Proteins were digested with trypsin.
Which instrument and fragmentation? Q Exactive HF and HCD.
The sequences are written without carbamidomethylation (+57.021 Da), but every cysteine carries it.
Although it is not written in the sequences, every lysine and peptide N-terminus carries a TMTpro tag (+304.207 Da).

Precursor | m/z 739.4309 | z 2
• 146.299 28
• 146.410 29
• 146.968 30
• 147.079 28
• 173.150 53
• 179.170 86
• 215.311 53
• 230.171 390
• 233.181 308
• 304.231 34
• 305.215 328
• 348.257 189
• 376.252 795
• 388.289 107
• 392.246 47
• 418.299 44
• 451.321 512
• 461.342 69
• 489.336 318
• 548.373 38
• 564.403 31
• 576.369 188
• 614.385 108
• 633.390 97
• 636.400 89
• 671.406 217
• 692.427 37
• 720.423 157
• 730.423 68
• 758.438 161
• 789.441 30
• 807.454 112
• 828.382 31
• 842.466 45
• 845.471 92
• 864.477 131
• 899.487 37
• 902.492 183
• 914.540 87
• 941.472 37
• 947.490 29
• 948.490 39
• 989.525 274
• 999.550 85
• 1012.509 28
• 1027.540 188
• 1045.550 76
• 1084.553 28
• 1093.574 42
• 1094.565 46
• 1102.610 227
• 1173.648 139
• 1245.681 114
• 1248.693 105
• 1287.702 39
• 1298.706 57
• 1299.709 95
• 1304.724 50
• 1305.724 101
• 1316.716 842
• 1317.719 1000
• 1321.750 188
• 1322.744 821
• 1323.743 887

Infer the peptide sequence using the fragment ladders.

The precursor's neutral mass is 1476.847 Da, given m/z 739.4309 and charge 2+.

The y ladder begins at 19.018 (water plus a proton) and is read from the C-terminus:
y1 451.321: +432.303 = K(+304.21)
y2 614.385: +163.064 = Y
y3 671.406: +57.021 = G
y4 758.438: +87.032 = S
y5 845.471: +87.033 = S
y6 902.492: +57.021 = G
y7 989.525: +87.033 = S
y8 1102.610: +113.085 = L/I
End of the y ladder to MH+: 375.24 = A with the terminal +304.21

Reading from the N-terminal end, the b series starts at a proton (1.007):
b1 376.252: +375.245 = A with the terminal +304.21
b2 489.336: +113.084 = L/I
b3 576.369: +87.033 = S
b4 633.390: +57.021 = G
b5 720.423: +87.033 = S
b6 807.454: +87.031 = S
b7 864.477: +57.023 = G
b8 1027.540: +163.063 = Y
Last b -> MH+ - H2O (whole peptide): 432.30 = K(+304.21)

Answer: the peptide is ALSGSSGYK, with calculated mass 1476.843 Da. Note that the steps do not separate L from I.

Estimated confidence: high
Ions assigned:
451.321 y1
614.385 y2
671.406 y3
758.438 y4
845.471 y5
902.492 y6
989.525 y7
1102.610 y8
376.252 b1
489.336 b2
576.369 b3
633.390 b4
720.423 b5
807.454 b6
864.477 b7
1027.540 b8
789.441 b6-H2O
348.257 a1
461.342 a2
548.373 a3
692.427 a5
999.550 a8
730.423 precursor-H2O 2+
305.215 intact tag